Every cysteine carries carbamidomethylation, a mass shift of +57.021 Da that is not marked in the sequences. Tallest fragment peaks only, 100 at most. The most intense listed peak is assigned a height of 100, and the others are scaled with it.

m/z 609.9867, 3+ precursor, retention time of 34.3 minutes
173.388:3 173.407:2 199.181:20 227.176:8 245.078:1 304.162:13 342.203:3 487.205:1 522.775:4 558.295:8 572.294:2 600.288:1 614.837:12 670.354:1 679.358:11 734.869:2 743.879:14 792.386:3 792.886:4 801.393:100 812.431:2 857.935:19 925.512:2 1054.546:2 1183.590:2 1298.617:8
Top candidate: LLDEELAAVELRGDER
Probability correct: 99%
Modified residues: none
Chemical formula: C77H130N22O29
Monoisotopic mass: 1826.9374 Da
Bond coverage: 8 of 15
Protein's organism: Ferrimicrobium acidiphilum
Interpreted peaks:
  304.16 y2
  522.78 y9²⁺
  558.30 y10²⁺
  614.84 y11²⁺
  679.36 y12²⁺
  743.88 y13²⁺
  801.39 y14²⁺
  857.94 y15²⁺
  227.18 b2
  342.20 b3
  600.29 b5
  670.35 y12-H2O²⁺
  734.87 y13-H2O²⁺
  792.39 y14-H2O²⁺
  792.89 y14-NH3²⁺
  199.18 a2
  572.29 a5
  245.08 int. DE
  487.21 int. LDEE

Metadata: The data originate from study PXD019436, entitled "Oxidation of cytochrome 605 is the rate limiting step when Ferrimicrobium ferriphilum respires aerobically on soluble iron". The specimen is from Ferrimicrobium acidiphilum DSM 19497. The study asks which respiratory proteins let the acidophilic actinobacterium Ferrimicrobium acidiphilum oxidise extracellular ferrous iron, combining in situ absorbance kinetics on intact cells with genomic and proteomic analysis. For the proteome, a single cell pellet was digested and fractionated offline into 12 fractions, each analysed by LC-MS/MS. Experimental condition: run type: fraction series; strain: DSM 19497; material: cells; fraction: basic reverse phase fraction 06. The peptides come from proteins digested with trypsin. MS/MS on Orbitrap Fusion, fragmentation by HCD.